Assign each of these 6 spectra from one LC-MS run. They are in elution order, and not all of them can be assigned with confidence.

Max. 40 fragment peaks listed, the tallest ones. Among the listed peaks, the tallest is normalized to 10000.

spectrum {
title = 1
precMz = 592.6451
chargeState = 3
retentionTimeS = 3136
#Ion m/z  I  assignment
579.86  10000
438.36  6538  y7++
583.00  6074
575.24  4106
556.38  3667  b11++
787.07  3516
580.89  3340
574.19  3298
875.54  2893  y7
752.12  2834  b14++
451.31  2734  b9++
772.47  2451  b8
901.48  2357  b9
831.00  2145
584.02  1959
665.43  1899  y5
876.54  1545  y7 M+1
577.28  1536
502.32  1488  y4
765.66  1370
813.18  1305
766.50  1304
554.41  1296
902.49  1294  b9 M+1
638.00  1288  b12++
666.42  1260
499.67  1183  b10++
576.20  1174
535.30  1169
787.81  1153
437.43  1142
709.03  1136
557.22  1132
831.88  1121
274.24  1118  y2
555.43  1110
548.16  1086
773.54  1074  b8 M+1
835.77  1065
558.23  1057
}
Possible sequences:
- TKE(+14.02)PGSTGEPLYLDVR | 0.25
- TKEPGSTGE(+14.02)PLYLDVR | 0.10
Localization is not certain.

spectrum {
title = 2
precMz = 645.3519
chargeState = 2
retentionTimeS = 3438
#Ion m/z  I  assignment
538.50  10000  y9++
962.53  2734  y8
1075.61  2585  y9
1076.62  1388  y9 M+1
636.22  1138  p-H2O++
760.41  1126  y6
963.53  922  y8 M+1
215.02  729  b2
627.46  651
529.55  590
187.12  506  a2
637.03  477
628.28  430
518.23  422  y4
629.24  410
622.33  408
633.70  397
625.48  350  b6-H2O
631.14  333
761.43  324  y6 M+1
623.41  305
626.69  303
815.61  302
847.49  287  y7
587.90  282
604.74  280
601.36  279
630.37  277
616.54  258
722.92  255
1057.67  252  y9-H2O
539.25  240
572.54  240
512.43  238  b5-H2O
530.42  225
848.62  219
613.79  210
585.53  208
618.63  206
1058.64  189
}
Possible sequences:
- TILN(+0.98)SIEEITR | 0.98
Error: +1.4 ppm

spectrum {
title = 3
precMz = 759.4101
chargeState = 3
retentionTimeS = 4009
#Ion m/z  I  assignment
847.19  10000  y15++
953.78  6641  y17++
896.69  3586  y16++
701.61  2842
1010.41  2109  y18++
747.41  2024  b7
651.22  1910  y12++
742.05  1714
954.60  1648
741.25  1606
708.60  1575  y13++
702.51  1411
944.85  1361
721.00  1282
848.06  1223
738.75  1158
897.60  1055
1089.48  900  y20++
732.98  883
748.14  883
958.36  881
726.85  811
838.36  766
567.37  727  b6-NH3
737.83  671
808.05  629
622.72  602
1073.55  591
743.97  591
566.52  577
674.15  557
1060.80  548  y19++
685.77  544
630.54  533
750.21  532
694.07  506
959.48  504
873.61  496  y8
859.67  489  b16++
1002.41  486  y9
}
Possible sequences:
- VGTLNVYNN(+0.98)GKLENSIDLIAK | 0.90
Error: +1.1 ppm

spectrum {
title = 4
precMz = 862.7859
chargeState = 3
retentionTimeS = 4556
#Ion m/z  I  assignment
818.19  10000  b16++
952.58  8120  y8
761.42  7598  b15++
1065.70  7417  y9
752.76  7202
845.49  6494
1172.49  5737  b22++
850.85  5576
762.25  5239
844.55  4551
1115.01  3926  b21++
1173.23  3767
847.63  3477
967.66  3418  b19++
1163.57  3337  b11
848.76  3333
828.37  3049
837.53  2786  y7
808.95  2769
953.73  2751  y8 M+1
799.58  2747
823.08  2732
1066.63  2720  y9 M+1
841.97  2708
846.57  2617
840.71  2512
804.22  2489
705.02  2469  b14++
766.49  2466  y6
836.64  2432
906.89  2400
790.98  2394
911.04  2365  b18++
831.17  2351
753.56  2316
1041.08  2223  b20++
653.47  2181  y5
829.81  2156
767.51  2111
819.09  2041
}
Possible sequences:
- LRPGEPPTVESASSLLN(+0.98)ALFFDPK | 0.90
Error: -0.7 ppm; Protein's organism: Clostridioides difficile

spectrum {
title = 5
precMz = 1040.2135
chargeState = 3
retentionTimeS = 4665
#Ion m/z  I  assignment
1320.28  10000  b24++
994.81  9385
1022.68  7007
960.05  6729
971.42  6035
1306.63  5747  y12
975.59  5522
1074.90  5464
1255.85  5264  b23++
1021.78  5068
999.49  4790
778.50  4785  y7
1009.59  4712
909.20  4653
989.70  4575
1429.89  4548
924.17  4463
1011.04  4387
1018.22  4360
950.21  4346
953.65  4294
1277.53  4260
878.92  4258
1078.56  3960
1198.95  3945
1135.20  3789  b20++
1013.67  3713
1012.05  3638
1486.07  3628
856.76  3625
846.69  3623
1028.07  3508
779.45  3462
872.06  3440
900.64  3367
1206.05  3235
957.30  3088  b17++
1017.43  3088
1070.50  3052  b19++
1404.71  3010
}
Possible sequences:
- EVM(+15.99)KEIN(+0.98)QPVIVSDIVTNLEAGLEFANK with an M+1 precursor | 0.50
- EVM(+15.99)KEINQ(+0.98)PVIVSDIVTNLEAGLEFANK with an M+1 precursor | 0.15
- EVM(+15.99)KEINQPVIVSDIVTNLEAGLEFANK with an M+2 precursor | 0.15
A deamidated peptide is hard to tell from a heavier isotope of the unmodified one.

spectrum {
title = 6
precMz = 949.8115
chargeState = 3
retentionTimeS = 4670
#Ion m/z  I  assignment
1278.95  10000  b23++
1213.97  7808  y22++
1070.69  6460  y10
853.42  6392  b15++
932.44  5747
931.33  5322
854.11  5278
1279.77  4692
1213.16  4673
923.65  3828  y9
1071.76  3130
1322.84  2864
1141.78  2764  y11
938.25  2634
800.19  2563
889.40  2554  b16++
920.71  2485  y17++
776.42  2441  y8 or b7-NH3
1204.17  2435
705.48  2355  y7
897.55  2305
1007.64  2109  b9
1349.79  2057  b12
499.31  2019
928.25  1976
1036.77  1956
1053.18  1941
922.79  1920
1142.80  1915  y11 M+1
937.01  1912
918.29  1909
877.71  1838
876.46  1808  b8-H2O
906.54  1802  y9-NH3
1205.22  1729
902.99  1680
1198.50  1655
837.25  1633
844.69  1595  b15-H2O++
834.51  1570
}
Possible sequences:
- LSYGEQDTLTQLENLAFM(+15.99)ATTVISGK with an M+1 precursor | 0.85
Protein's organism: Clostridioides difficile

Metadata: Organism of origin: Clostridioides difficile 050-P50-2011. The sample: material: cells (cytoplasmic proteome); genotype: wild type; treatment: low iron; dose: 0.2 µM iron; time: exponential growth phase; medium: Clostridium difficile minimal medium (CDMM). The protease here was trypsin. These are CID spectra acquired on LTQ Orbitrap Elite. The fragment scans are low resolution (about ±0.5 m/z).